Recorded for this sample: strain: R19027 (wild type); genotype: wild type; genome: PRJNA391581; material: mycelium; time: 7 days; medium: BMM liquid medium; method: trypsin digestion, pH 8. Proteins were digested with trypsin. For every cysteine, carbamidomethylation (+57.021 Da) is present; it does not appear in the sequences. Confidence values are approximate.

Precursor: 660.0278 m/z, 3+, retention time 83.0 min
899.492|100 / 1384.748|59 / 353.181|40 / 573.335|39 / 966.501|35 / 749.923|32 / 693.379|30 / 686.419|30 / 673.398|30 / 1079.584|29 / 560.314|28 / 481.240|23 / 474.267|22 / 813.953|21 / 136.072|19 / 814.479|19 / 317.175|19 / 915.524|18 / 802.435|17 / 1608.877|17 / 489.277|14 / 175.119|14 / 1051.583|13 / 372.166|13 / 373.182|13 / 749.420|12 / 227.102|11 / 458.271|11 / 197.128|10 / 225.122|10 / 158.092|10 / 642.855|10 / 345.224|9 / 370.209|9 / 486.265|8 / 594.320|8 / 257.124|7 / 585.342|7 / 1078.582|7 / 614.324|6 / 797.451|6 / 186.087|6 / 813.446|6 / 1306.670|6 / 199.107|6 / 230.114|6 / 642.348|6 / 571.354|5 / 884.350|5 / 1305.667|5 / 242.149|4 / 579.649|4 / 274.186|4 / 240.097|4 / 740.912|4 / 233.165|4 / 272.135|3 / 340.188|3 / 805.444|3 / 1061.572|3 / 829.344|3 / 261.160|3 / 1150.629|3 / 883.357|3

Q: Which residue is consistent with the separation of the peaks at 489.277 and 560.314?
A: The gap amounts to 71.037; the matching residue is alanine (A) at residue mass 71.037.

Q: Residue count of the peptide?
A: It contains 17 residues.

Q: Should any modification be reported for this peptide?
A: Yes, the peptide bears cyclisation to pyroglutamate on the N-terminus.

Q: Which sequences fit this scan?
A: [-17.0265]-QLQQLTDRIPELASQVR
Confidence: near certain, 99%

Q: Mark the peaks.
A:
* 158.092 = y1-NH3+
* 175.119 = y1+
* 197.128 = a2+
* 199.107 = int PE-CO
* 225.122 = b2+
* 227.102 = int PE
* 242.149 = int LQ
* 257.124 = int QQ
* 272.135 = int DR
* 274.186 = y2+
* 340.188 = int IPE
* 353.181 = b3+
* 370.209 = int LQQ
* 373.182 = int TDR
* 481.240 = b4+
* 486.265 = int LTDR
* 489.277 = y4+
* 560.314 = y5+
* 594.320 = b5+
* 642.348 = y11++
* 673.398 = y6+
* 740.912 = y13-NH3++
* 749.420 = y13++
* 802.435 = y7+
* 813.446 = y14++
* 899.492 = y8+
* 966.501 = b8+
* 1051.583 = a9+
* 1061.572 = b9-H2O+
* 1079.584 = b9+
* 1305.667 = b11+
* 1306.670 = b11+ M+1
* 1384.748 = y12+
* 1608.877 = y14-NH3+
Likely co-fragmented peptide: NAWLDNDAYTQLVEAVR, charge 3, m/z 659.99; its peaks: b2+ 186.087, y3+ 345.224, b3+ 372.166, y4+ 474.267, y5+ 573.335, y6+ 686.419, y7+ 814.479, b7+ 829.344, y8+ 915.524, y9+ 1078.582